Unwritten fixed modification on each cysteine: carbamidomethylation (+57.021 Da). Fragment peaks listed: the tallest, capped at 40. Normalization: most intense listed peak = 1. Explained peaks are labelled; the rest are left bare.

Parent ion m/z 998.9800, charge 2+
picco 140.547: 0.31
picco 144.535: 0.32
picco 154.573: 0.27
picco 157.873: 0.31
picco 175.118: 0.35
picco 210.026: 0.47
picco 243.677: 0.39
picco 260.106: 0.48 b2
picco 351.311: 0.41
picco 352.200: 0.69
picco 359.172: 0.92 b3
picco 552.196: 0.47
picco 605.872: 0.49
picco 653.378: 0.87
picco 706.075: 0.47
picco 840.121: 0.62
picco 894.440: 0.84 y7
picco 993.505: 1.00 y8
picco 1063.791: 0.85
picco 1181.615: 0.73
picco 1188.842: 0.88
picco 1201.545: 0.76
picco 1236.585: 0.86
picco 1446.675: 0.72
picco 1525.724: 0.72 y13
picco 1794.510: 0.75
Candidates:
1. MQVIDCSAVVGWLFDEK	0.90
Error: +1.0 ppm
Neutral mass: 1995.945 Da
Residues whose order the peaks leave open: M1-Q2, D5-V9, G11-K17

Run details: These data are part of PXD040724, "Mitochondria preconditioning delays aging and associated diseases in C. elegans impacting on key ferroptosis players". Organism of origin: Caenorhabditis elegans. Conditions of this sample: material: whole worms; extract: tryptic digest of worm lysate. The protease here was trypsin. The peptides were measured on Q Exactive.